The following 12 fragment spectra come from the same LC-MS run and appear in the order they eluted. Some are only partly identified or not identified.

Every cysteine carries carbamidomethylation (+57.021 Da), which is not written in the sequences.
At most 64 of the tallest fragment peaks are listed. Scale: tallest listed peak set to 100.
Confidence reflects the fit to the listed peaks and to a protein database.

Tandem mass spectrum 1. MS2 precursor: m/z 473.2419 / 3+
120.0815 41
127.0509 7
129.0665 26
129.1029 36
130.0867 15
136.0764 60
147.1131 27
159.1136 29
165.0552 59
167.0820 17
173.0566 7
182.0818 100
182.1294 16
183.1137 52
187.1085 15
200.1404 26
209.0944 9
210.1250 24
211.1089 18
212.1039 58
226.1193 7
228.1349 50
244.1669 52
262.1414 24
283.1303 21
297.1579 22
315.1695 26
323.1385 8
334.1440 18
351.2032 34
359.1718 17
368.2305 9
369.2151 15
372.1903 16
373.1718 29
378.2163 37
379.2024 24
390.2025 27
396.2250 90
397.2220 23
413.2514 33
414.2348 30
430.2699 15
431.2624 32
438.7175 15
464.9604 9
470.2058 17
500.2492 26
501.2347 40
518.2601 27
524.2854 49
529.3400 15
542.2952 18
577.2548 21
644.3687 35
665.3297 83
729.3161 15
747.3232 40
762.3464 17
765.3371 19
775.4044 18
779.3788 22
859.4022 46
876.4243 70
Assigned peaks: 147.1131 is y1, 262.1414 is y2, 390.2025 is y3, 518.2601 is y4, 665.3297 is y5, 779.3788 is y6, 876.4243 is y7, 438.7175 is y7++, 228.1349 is b2, 315.1695 is b3, 414.2348 is b4, 542.2952 is b5, 129.1029 is y1-H2O, 130.0867 is y1-NH3, 372.1903 is y3-H2O, 373.1718 is y3-NH3, 500.2492 is y4-H2O, 501.2347 is y4-NH3, 762.3464 is y6-NH3, 859.4022 is y7-NH3, 210.1250 is b2-H2O, 211.1089 is b2-NH3, 297.1579 is b3-H2O, 396.2250 is b4-H2O, 524.2854 is b5-H2O, 200.1404 is a2, 159.1136 is internal-VS-CO, 187.1085 is internal-VS, 212.1039 is internal-PN, 226.1193 is internal-QP, 359.1718 is internal-PNF, 120.0815 is imm. F
Plausible peptides:
1) QVSVQPNFQQDK, very strong
Cleavages seen: 10 of 11
Protein match: Prostaglandin-H2 D-isomerase (PTGDS, P41222)
Measured neutral mass: 1416.704 Da

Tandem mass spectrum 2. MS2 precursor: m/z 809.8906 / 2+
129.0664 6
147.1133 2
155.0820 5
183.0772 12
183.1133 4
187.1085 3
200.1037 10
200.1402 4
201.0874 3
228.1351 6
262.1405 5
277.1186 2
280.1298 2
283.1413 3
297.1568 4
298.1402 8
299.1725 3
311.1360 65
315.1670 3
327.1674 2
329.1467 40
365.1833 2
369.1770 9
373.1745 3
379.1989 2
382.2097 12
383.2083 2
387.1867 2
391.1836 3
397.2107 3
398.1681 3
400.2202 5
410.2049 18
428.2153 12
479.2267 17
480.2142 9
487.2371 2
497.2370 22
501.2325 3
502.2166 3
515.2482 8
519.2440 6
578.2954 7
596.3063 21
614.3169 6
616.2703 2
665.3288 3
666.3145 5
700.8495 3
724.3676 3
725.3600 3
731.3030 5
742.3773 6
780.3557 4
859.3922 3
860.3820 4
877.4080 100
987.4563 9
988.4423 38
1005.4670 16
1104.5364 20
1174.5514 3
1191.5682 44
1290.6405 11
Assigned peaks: 147.1133 is y1, 262.1405 is y2, 391.1836 is y3, 519.2440 is y4, 666.3145 is y5, 780.3557 is y6, 877.4080 is y7, 1005.4670 is y8, 1104.5364 is y9, 1191.5682 is y10, 1290.6405 is y11, 201.0874 is b2, 329.1467 is b3, 428.2153 is b4, 515.2482 is b5, 614.3169 is b6, 742.3773 is b7, 373.1745 is y3-H2O, 501.2325 is y4-H2O, 502.2166 is y4-NH3, 859.3922 is y7-H2O, 860.3820 is y7-NH3, 987.4563 is y8-H2O, 988.4423 is y8-NH3, 1174.5514 is y10-NH3, 700.8495 is y12-H2O++, 183.0772 is b2-H2O, 311.1360 is b3-H2O, 410.2049 is b4-H2O, 497.2370 is b5-H2O, 596.3063 is b6-H2O, 724.3676 is b7-H2O, 400.2202 is a4, 187.1085 is internal-VS, 200.1037 is internal-AQ, 200.1402 is internal-QV-CO, 228.1351 is internal-QV, 297.1568 is internal-QVS-H2O, 299.1725 is internal-AQV, 315.1670 is internal-QVS, 616.2703 is internal-PNFQQ(deam), 731.3030 is internal-PNFQQ(deam)D
Plausible peptides:
1) EAQVSVQPNFQQ(deam)DK, very strong
Cleavages seen: 12 of 13
Protein match: Prostaglandin-H2 D-isomerase (PTGDS, P41222)
Measured neutral mass: 1617.767 Da

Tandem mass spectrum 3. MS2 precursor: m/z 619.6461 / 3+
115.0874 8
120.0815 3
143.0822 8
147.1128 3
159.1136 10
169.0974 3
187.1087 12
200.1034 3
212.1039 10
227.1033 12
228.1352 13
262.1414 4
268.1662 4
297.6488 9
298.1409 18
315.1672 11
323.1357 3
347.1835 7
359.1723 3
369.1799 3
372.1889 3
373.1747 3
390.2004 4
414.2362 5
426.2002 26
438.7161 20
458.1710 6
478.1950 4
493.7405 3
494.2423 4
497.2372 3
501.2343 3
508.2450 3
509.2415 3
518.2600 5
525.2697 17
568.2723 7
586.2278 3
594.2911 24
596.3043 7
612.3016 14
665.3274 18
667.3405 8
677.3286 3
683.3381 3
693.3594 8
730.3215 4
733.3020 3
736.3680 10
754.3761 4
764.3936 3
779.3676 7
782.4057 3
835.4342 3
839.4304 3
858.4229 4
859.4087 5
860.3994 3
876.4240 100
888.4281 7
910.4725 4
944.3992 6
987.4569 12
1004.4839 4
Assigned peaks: 147.1128 is y1, 262.1414 is y2, 390.2004 is y3, 518.2600 is y4, 665.3274 is y5, 779.3676 is y6, 876.4240 is y7, 438.7161 is y7++, 1004.4839 is y8, 143.0822 is b2, 369.1799 is b4, 568.2723 is b6, 667.3405 is b7, 754.3761 is b8, 372.1889 is y3-H2O, 373.1747 is y3-NH3, 501.2343 is y4-NH3, 858.4229 is y7-H2O, 987.4569 is y8-NH3, 493.7405 is y8-H2O++, 736.3680 is b8-H2O, 835.4342 is b9-H2O, 115.0874 is a2, 159.1136 is internal-VS-CO, 169.0974 is internal-AP, 187.1087 is internal-VS, 200.1034 is internal-AQ, 212.1039 is internal-PN, 227.1033 is internal-PE, 228.1352 is internal-QV, 298.1409 is internal-APE, 315.1672 is internal-QVS, 359.1723 is internal-PNF, 414.2362 is internal-QVSV, 426.2002 is internal-PEAQ, 525.2697 is internal-PEAQV, 612.3016 is internal-PEAQVS, 730.3215 is internal-PNFQQD, 120.0815 is imm. F, 494.2423 is y8-H2O++ iso1
Plausible peptides:
1) AAPEAQVSVQPNFQQDK, very strong
Cleavages seen: 13 of 16
Protein match: Prostaglandin-H2 D-isomerase (PTGDS, P41222)
Measured neutral mass: 1855.916 Da

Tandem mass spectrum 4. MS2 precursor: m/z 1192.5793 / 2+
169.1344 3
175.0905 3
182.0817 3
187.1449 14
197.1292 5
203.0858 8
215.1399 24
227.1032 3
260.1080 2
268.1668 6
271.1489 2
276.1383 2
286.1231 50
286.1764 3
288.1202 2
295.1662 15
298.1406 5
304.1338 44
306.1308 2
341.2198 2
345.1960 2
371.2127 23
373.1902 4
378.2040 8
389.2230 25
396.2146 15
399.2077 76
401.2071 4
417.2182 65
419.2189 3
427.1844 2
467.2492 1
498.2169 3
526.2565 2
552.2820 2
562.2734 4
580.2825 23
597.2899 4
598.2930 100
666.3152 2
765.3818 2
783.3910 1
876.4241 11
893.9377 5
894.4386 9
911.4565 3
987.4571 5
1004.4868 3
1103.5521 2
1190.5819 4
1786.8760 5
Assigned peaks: 876.4241 is y7, 1004.4868 is y8, 1103.5521 is y9, 1190.5819 is y10, 1786.8760 is y16, 893.9377 is y16++, 987.4571 is y8-NH3, 894.4386 is y16++ iso1
Plausible peptides:
1) LGDLQAAPEAQ(deam)VSVQPNFQQDK, weak
Measured neutral mass: 2383.144 Da

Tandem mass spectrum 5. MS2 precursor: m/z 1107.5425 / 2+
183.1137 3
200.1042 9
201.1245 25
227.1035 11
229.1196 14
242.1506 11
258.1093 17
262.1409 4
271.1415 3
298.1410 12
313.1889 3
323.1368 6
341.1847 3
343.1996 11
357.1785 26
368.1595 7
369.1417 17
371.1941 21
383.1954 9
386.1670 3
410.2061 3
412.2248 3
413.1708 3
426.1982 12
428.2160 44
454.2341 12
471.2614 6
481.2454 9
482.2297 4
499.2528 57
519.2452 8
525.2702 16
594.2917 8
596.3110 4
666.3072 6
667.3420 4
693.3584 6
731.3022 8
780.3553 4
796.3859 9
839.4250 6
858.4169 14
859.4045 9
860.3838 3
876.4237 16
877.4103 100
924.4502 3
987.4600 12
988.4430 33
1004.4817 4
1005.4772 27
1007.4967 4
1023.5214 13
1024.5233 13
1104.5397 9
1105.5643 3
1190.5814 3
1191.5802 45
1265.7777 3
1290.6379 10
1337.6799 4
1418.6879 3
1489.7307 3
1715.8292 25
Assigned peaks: 262.1409 is y2, 519.2452 is y4, 666.3072 is y5, 780.3553 is y6, 877.4103 is y7, 1005.4772 is y8, 1104.5397 is y9, 1191.5802 is y10, 1290.6379 is y11, 1418.6879 is y12, 1489.7307 is y13, 1715.8292 is y15, 858.4169 is y15++, 229.1196 is b2, 357.1785 is b3, 428.2160 is b4, 499.2528 is b5, 596.3110 is b6, 796.3859 is b8, 924.4502 is b9, 1023.5214 is b10, 1337.6799 is b13, 859.4045 is y7-H2O, 860.3838 is y7-NH3, 987.4600 is y8-H2O, 988.4430 is y8-NH3, 410.2061 is b4-H2O, 481.2454 is b5-H2O, 482.2297 is b5-NH3, 201.1245 is a2, 471.2614 is a5, 200.1042 is internal-QA, 227.1035 is internal-PE, 242.1506 is internal-LQ, 258.1093 is internal-QQ(deam), 271.1415 is internal-QAA, 298.1410 is internal-APE, 313.1889 is internal-LQA, 426.1982 is internal-PEAQ, 525.2702 is internal-PEAQV, 731.3022 is internal-PNFQQ(deam)D, 1024.5233 is b10 iso1
Plausible peptides:
1) DLQAAPEAQVSVQPNFQQ(deam)DK, weak
2) DLQAAPEAQVSVQPNFQ(deam)QDK, weak
Protein match: Prostaglandin-H2 D-isomerase (PTGDS, P41222)
Measured neutral mass: 2213.070 Da

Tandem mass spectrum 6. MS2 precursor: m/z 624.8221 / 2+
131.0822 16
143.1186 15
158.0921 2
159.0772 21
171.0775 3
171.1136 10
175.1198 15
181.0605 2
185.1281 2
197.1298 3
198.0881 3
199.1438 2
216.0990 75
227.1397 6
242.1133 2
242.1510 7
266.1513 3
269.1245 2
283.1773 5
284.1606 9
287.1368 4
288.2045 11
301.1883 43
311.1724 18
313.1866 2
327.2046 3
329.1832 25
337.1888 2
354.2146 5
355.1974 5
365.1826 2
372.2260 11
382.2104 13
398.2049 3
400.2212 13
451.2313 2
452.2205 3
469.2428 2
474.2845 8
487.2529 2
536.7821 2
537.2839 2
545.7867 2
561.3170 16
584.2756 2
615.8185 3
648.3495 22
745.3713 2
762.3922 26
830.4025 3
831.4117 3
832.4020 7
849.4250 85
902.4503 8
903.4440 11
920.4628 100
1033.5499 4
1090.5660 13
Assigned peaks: 175.1198 is y1, 288.2045 is y2, 474.2845 is y3, 561.3170 is y4, 648.3495 is y5, 762.3922 is y6, 849.4250 is y7, 920.4628 is y8, 1033.5499 is y9, 1090.5660 is y10, 545.7867 is y10++, 159.0772 is b2, 216.0990 is b3, 329.1832 is b4, 400.2212 is b5, 487.2529 is b6, 158.0921 is y1-NH3, 745.3713 is y6-NH3, 831.4117 is y7-H2O, 832.4020 is y7-NH3, 902.4503 is y8-H2O, 903.4440 is y8-NH3, 452.2205 is y8-NH3++, 536.7821 is y10-H2O++, 198.0881 is b3-H2O, 311.1724 is b4-H2O, 382.2104 is b5-H2O, 469.2428 is b6-H2O, 584.2756 is b7-NH3, 131.0822 is a2, 301.1883 is a4, 372.2260 is a5, 615.8185 is precursor-H2O++, 143.1186 is internal-GL-CO, 171.1136 is internal-GL, 185.1281 is internal-LA, 242.1510 is internal-AGL, 313.1866 is internal-AGLA, 537.2839 is y10-H2O++ iso1
Plausible peptides:
1) SAGLASNSSWLR, very strong
Cleavages seen: 10 of 11
Protein match: Prostaglandin-H2 D-isomerase (PTGDS, P41222)
Measured neutral mass: 1247.630 Da

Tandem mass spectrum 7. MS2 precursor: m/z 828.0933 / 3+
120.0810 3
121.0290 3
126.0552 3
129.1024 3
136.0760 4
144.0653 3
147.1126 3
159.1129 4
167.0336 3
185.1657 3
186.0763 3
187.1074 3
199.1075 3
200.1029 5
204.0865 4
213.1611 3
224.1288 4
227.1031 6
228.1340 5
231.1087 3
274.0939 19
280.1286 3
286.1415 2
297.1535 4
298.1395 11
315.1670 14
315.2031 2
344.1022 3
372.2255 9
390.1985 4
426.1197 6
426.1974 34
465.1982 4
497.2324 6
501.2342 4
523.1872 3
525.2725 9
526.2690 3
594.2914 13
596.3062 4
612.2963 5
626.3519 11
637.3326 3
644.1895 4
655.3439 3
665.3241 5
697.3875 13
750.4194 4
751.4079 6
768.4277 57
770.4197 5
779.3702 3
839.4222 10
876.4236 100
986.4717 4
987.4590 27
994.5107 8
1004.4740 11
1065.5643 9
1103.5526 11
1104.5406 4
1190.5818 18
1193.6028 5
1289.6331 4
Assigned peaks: 147.1126 is y1, 390.1985 is y3, 665.3241 is y5, 779.3702 is y6, 876.4236 is y7, 1004.4740 is y8, 1103.5526 is y9, 1190.5818 is y10, 1289.6331 is y11, 213.1611 is b2, 626.3519 is b6, 697.3875 is b7, 768.4277 is b8, 994.5107 is b10, 1065.5643 is b11, 1193.6028 is b12, 129.1024 is y1-H2O, 501.2342 is y4-NH3, 986.4717 is y8-H2O, 987.4590 is y8-NH3, 750.4194 is b8-H2O, 751.4079 is b8-NH3, 185.1657 is a2, 159.1129 is internal-VS-CO, 187.1074 is internal-VS, 199.1075 is internal-PE-CO, 200.1029 is internal-QA, 227.1031 is internal-PE, 228.1340 is internal-QV, 280.1286 is internal-APE-H2O, 286.1415 is internal-LGD, 297.1535 is internal-QVS-H2O, 298.1395 is internal-APE, 315.1670 is internal-QVS, 426.1974 is internal-PEAQ, 612.2963 is internal-PEAQVS, 120.0810 is imm. F
Plausible peptides:
1) VLGDLQAAPEAQVSVQPNFQQDK, very strong
Cleavages seen: 15 of 22
Protein match: Prostaglandin-H2 D-isomerase (PTGDS, P41222)
Measured neutral mass: 2481.258 Da

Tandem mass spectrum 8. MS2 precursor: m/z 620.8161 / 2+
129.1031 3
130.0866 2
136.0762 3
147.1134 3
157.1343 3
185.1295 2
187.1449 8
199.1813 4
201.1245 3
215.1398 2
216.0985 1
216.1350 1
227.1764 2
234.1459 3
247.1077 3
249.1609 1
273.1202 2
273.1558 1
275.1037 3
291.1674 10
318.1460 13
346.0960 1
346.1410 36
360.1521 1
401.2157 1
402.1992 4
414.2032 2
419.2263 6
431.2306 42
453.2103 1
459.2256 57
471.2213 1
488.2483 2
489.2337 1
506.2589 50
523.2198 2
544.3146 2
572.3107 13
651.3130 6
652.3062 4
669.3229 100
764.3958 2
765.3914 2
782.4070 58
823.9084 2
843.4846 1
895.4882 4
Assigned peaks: 147.1134 is y1, 234.1459 is y2, 291.1674 is y3, 419.2263 is y4, 506.2589 is y5, 669.3229 is y6, 782.4070 is y7, 895.4882 is y8, 275.1037 is b2, 346.1410 is b3, 459.2256 is b4, 572.3107 is b5, 129.1031 is y1-H2O, 130.0866 is y1-NH3, 216.1350 is y2-H2O, 273.1558 is y3-H2O, 401.2157 is y4-H2O, 402.1992 is y4-NH3, 488.2483 is y5-H2O, 489.2337 is y5-NH3, 651.3130 is y6-H2O, 764.3958 is y7-H2O, 247.1077 is a2, 318.1460 is a3, 431.2306 is a4, 544.3146 is a5, 157.1343 is internal-AL-CO, 185.1295 is internal-AL, 199.1813 is internal-LL-CO, 216.0985 is internal-SQ, 227.1764 is internal-LL, 273.1202 is internal-SQG, 360.1521 is internal-SQGS, 136.0762 is imm. Y
Plausible peptides:
1) (pyro)-QYALLYSQGSK, very strong
Cleavages seen: 9 of 10
Protein match: Prostaglandin-H2 D-isomerase (PTGDS, P41222)
Measured neutral mass: 1239.618 Da

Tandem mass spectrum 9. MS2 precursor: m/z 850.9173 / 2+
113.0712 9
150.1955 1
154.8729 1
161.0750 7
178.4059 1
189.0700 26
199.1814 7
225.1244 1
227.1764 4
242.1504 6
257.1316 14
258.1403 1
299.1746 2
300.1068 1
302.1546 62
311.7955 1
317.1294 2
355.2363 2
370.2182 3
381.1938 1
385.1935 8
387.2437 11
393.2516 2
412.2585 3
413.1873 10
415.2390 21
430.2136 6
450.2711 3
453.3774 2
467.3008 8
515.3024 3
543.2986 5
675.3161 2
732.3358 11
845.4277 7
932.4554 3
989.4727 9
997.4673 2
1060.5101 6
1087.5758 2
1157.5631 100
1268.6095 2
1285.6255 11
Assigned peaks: 675.3161 is y5, 732.3358 is y6, 845.4277 is y7, 932.4554 is y8, 989.4727 is y9, 1060.5101 is y10, 1157.5631 is y11, 1285.6255 is y12, 1268.6095 is y12-NH3, 355.2363 is internal-LLQ
Plausible peptides:
1) (ac)-M(ox)LLQPAGSLGSYSYR, strong
Cleavages seen: 8 of 14
Protein match: Prostaglandin-H2 D-isomerase (PTGDS, P41222)
Measured neutral mass: 1699.820 Da

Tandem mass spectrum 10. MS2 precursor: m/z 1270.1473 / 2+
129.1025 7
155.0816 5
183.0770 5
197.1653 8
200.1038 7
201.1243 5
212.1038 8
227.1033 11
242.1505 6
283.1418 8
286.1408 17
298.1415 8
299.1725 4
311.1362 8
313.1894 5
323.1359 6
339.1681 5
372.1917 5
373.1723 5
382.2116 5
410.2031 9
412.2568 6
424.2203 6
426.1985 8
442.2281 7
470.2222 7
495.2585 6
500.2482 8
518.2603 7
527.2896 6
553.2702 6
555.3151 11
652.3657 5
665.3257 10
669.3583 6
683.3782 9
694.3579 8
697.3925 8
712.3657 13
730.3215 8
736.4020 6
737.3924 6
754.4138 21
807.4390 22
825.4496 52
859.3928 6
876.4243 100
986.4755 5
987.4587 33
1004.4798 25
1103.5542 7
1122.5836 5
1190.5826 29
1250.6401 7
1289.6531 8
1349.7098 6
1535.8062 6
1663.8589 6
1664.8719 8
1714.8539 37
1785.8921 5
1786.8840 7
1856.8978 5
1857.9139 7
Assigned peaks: 518.2603 is y4, 665.3257 is y5, 876.4243 is y7, 1004.4798 is y8, 1103.5542 is y9, 1190.5826 is y10, 1289.6531 is y11, 1714.8539 is y15, 1785.8921 is y16, 1856.8978 is y17, 442.2281 is b5, 555.3151 is b6, 683.3782 is b7, 754.4138 is b8, 825.4496 is b9, 1122.5836 is b12, 1250.6401 is b13, 1349.7098 is b14, 1535.8062 is b16, 1663.8589 is b17, 372.1917 is y3-H2O, 373.1723 is y3-NH3, 500.2482 is y4-H2O, 859.3928 is y7-NH3, 986.4755 is y8-H2O, 987.4587 is y8-NH3, 424.2203 is b5-H2O, 736.4020 is b8-H2O, 737.3924 is b8-NH3, 807.4390 is b9-H2O, 1857.9139 is b19-NH3, 129.1025 is a2, 200.1038 is internal-QA, 212.1038 is internal-PN, 227.1033 is internal-PE, 242.1505 is internal-LQ, 286.1408 is internal-LGD, 298.1415 is internal-APE, 299.1725 is internal-AQV, 313.1894 is internal-LQA, 426.1985 is internal-PEAQ, 730.3215 is internal-PNFQQD, 1664.8719 is b17 iso1, 1786.8840 is y16 iso1
Plausible peptides:
1) GVLGDLQAAPEAQVSVQPNFQQDK, very strong
Cleavages seen: 13 of 23
Protein match: Prostaglandin-H2 D-isomerase (PTGDS, P41222)
Measured neutral mass: 2538.280 Da

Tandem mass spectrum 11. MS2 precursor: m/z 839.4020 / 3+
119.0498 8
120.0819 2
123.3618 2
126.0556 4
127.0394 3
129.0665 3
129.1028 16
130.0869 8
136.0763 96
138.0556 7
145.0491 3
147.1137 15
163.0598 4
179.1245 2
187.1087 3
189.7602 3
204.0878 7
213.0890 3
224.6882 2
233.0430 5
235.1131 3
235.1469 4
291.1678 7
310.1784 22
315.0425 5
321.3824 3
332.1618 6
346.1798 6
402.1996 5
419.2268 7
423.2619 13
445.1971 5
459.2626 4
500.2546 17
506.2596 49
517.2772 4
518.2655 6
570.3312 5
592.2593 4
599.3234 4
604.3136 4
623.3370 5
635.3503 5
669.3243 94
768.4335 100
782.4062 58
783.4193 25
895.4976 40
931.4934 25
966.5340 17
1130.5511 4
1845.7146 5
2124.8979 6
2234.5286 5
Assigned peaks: 147.1137 is y1, 291.1678 is y3, 419.2268 is y4, 506.2596 is y5, 669.3243 is y6, 782.4062 is y7, 895.4976 is y8, 966.5340 is y9, 129.1028 is y1-H2O, 130.0869 is y1-NH3, 402.1996 is y4-NH3, 332.1618 is b3-H2O, 518.2655 is b5-H2O, 187.1087 is internal-SV, 445.1971 is internal-VETD, 136.0763 is imm. Y
Plausible peptides:
1) YSVSVVETDYDQYALLYSQGSK picked at isotope +1, strong
Cleavages seen: 8 of 21
Protein match: Prostaglandin-H2 D-isomerase (PTGDS, P41222)
Measured neutral mass: 2515.184 Da (M+1 peak)

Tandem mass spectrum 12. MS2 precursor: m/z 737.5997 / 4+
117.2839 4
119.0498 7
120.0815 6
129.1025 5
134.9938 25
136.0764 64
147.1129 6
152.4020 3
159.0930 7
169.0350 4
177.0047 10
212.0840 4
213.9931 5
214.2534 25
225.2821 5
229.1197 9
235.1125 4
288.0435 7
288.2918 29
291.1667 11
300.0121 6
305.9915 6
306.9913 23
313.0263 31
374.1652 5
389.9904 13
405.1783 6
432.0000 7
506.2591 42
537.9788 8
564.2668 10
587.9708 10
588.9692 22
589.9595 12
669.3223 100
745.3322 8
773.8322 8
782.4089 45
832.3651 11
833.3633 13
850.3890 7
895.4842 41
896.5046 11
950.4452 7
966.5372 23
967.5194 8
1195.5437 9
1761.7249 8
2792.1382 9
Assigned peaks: 147.1129 is y1, 291.1667 is y3, 506.2591 is y5, 669.3223 is y6, 782.4089 is y7, 895.4842 is y8, 966.5372 is y9, 1195.5437 is b11, 129.1025 is y1-H2O, 850.3890 is b8-H2O, 229.1197 is internal-VE, 136.0764 is imm. Y, 159.0930 is imm. W
Plausible peptides:
1) WGSTYSVSVVETDYDQYALLYSQGSK picked at isotope +1, strong
Cleavages seen: 8 of 25
Protein match: Prostaglandin-H2 D-isomerase (PTGDS, P41222)
Measured neutral mass: 2946.370 Da (M+1 peak)

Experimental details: The sample derives from Homo sapiens. The spectra were recorded with HCD fragmentation.